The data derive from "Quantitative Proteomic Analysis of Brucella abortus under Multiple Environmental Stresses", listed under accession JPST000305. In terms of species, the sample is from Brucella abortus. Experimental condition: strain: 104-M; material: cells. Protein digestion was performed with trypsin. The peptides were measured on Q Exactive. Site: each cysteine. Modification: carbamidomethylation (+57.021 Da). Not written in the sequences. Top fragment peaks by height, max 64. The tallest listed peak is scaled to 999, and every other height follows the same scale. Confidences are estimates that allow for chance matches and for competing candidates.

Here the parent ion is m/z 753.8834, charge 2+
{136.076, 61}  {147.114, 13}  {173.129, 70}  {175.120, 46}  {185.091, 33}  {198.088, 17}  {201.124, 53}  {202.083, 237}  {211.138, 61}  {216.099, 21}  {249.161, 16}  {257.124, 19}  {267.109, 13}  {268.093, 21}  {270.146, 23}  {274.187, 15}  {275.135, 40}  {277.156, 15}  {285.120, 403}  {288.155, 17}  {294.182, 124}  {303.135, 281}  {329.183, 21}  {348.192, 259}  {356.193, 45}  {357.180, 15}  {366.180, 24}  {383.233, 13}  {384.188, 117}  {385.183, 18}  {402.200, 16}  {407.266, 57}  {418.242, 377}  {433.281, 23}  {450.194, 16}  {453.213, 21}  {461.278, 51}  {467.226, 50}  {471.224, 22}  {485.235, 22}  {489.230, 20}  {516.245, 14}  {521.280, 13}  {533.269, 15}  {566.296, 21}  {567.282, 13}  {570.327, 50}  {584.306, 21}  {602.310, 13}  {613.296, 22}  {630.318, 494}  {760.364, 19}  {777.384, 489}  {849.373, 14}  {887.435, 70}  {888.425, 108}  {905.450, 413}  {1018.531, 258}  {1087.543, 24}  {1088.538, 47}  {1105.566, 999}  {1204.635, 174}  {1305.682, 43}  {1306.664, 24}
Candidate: SNTVSLQFPDGSVR (99%)
Error: +3.2 ppm
Share of listed intensity explained: 77%
Bonds covered: 11 of 13
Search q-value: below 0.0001
Precursor neutral mass: 1505.752 Da
Order not shown by the fragments: S1-N2, G11-S12
Peak assignments: 175.120 is y1 +R, 274.187 is y2 +V, 418.242 is y4 +GS, 533.269 is y5 +D, 630.318 is y6 +P, 777.384 is y7 +F, 905.450 is y8 +Q, 1018.531 is y9 +L, 1105.566 is y10 +S, 1204.635 is y11 +V, 1305.682 is y12 +T, 202.083 is b2 +SN, 402.200 is b4 +TV, 489.230 is b5 +S, 602.310 is b6 +L, 516.245 is y5-NH3, 613.296 is y6-NH3, 760.364 is y7-NH3, 887.435 is y8-H2O, 888.425 is y8-NH3, 1088.538 is y10-NH3, 285.120 is b3-H2O, 384.188 is b4-H2O, 471.224 is b5-H2O, 584.306 is b6-H2O, 275.135 is a3, 173.129 is TV-CO internal, 198.088 is NT-H2O internal, 201.124 is TV internal, 216.099 is NT internal, 270.146 is TVS-H2O internal, 288.155 is TVS internal, 329.183 is SLQ internal